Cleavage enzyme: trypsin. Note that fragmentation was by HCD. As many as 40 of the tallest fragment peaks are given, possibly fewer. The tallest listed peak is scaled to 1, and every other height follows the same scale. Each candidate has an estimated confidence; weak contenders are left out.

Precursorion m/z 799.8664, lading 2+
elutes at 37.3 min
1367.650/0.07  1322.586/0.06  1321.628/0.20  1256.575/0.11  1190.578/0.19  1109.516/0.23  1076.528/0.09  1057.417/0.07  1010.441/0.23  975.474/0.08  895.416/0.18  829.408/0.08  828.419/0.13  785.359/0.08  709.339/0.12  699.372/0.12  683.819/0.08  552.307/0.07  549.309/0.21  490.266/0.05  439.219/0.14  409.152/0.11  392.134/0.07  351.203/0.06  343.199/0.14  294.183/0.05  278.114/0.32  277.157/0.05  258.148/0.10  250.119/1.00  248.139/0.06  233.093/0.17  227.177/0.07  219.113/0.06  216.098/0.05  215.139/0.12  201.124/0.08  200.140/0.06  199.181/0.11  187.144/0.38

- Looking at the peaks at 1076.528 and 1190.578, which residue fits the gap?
  The gap comes to 114.050. The residue that fits is asparagine (N), residue mass 114.043.

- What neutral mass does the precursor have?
  Mass (neutral) 1597.718 Da, computed as (m/z − 1.00728) × 2.

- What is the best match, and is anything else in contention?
  NYMNTFEFLYEK [99%]

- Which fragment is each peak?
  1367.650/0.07[?]  1322.586/0.06[?]  1321.628/0.20[y10]  1256.575/0.11[?]  1190.578/0.19[y9]  1109.516/0.23[?]  1076.528/0.09[y8]  1057.417/0.07[?]  1010.441/0.23[?]  975.474/0.08[y7]  895.416/0.18[?]  829.408/0.08[?]  828.419/0.13[y6]  785.359/0.08[?]  709.339/0.12[?]  699.372/0.12[y5]  683.819/0.08[?]  552.307/0.07[y4]  549.309/0.21[?]  490.266/0.05[?]  439.219/0.14[y3]  409.152/0.11[b3]  392.134/0.07[b3-NH3]  351.203/0.06[?]  343.199/0.14[?]  294.183/0.05[?]  278.114/0.32[b2]  277.157/0.05[int. LY]  258.148/0.10[y2-H2O]  250.119/1.00[a2]  248.139/0.06[?]  233.093/0.17[?]  227.177/0.07[?]  219.113/0.06[?]  216.098/0.05[int. NT]  215.139/0.12[?]  201.124/0.08[?]  200.140/0.06[?]  199.181/0.11[?]  187.144/0.38[?]
Likely also present: TIQFVDWC(cam)PTGFK, charge 2, m/z 799.89; its peaks: 215.139 b2, 294.183 y2, 343.199 b3, 351.203 y3, 490.266 b4, 709.339 y6, 895.416 y7, 1010.441 y8, 1109.516 y9, 1256.575 y10